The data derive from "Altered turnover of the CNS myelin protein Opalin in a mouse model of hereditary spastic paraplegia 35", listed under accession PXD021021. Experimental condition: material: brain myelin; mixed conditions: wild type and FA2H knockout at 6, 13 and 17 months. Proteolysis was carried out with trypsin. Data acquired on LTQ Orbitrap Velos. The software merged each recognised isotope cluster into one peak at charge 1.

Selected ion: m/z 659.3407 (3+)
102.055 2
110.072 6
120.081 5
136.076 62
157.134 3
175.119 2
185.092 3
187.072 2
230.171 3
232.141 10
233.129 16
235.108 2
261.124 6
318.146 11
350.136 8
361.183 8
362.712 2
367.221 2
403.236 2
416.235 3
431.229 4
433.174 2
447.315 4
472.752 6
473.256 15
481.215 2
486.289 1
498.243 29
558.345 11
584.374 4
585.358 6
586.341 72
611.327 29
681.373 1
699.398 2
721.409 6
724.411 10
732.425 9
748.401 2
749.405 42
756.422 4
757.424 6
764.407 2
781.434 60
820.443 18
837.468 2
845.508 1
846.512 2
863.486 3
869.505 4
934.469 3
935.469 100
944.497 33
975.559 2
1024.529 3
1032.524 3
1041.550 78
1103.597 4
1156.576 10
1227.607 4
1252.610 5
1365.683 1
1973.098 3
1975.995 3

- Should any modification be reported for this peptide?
  Yes, the peptide bears a TMT 6/10/11-plex tag on the N-terminus.

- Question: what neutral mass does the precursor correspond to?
  1975.000 Da, from (m/z − 1.00728) × 3.

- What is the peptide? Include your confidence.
  - [+229.1629]-GEGLYADPYGLLHEGR [0.99]

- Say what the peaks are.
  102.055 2 E immonium
110.072 6 H immonium
120.081 5 none
136.076 62 Y immonium
157.134 3 none
175.119 2 y1
185.092 3 none
187.072 2 internal EG
230.171 3 cleaved tag
232.141 10 y2
233.129 16 internal PY-CO
235.108 2 internal YA
261.124 6 internal PY
318.146 11 internal PYG
350.136 8 internal YAD
361.183 8 y3
362.712 2 y6(2+)
367.221 2 none
403.236 2 none
416.235 3 b2
431.229 4 internal PYGL
433.174 2 internal DPYG
447.315 4 none
472.752 6 y8(2+)
473.256 15 b3
481.215 2 y4-NH3
486.289 1 none
498.243 29 y4
558.345 11 a4
584.374 4 none
585.358 6 none
586.341 72 b4
611.327 29 y5
681.373 1 internal PYGLLH
699.398 2 none
721.409 6 a5
724.411 10 y6
732.425 9 none
748.401 2 none
749.405 42 b5
756.422 4 none
757.424 6 none
764.407 2 y7-NH3
781.434 60 y7
820.443 18 b6
837.468 2 none
845.508 1 none
846.512 2 none
863.486 3 none
869.505 4 none
934.469 3 none
935.469 100 b7
944.497 33 y8
975.559 2 none
1024.529 3 y9-NH3
1032.524 3 b8
1041.550 78 y9
1103.597 4 none
1156.576 10 y10
1227.607 4 y11
1252.610 5 b10
1365.683 1 b11
1973.098 3 none
1975.995 3 none

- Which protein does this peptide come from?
  SRC kinase signaling inhibitor 1 (Srcin1, Q9QWI6), residues 460 to 475.

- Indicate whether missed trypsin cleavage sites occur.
  No, none.